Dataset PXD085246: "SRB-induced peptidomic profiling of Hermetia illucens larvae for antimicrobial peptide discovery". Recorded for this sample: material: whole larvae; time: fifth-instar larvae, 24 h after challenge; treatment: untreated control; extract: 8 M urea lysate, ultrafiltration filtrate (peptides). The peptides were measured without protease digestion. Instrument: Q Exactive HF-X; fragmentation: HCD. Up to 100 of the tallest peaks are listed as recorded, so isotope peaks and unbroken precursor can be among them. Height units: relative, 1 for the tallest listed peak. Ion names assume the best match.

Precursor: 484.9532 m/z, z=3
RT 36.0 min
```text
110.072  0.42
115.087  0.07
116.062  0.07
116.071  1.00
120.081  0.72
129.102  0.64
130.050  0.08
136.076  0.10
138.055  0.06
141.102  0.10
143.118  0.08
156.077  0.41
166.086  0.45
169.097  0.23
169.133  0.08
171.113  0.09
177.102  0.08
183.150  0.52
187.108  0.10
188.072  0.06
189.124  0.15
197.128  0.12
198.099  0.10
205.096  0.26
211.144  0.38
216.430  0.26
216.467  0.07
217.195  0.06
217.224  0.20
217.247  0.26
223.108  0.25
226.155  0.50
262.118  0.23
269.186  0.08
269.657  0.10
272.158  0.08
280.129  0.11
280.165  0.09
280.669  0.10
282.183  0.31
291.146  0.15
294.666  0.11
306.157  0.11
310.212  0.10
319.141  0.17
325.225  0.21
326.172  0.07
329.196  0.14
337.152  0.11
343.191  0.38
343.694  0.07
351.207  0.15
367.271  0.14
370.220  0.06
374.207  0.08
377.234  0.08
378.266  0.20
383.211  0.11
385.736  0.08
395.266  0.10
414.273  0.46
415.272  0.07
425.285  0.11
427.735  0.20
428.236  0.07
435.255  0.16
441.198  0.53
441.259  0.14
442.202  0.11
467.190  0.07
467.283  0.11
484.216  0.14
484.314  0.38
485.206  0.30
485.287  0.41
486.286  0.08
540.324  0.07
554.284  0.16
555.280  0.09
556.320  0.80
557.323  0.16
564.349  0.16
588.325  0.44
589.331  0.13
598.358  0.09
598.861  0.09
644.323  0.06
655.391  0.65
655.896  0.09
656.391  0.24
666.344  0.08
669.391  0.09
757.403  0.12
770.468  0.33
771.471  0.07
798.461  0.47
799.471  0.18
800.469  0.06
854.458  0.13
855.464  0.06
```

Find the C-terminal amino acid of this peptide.
P (proline).

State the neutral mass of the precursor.
1451.838 Da [(m/z − 1.00728) × 3].

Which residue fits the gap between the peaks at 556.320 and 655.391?
The peaks are 99.071 apart, matching valine (V) with residue mass 99.068.

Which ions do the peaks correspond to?
  116.071 y1
  187.108 y2
  556.320 y6
  655.391 y7
  588.325 b6
  294.666 b6++
  343.191 b7++
  798.461 b8
  598.358 b12++
  669.391 b14++
  169.097 y2-H2O
  770.468 a8
  282.183 int. API
  310.212 int. PIV
  370.220 int. AARA
  120.081 imm(F)
  343.694 b7++ 13C
  557.323 y6 13C
  589.331 b6 13C
  598.861 b12++ 13C
  656.391 y7 13C
  771.471 a8 13C
  799.471 b8 13C
  800.469 b8 13C2

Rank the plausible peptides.
FAARAAPIVAARAAP, 0.99

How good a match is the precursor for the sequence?
The computed m/z is 484.9526; the error is therefore +1.1 ppm.

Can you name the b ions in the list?
b6, b7, b8, b12 and b14.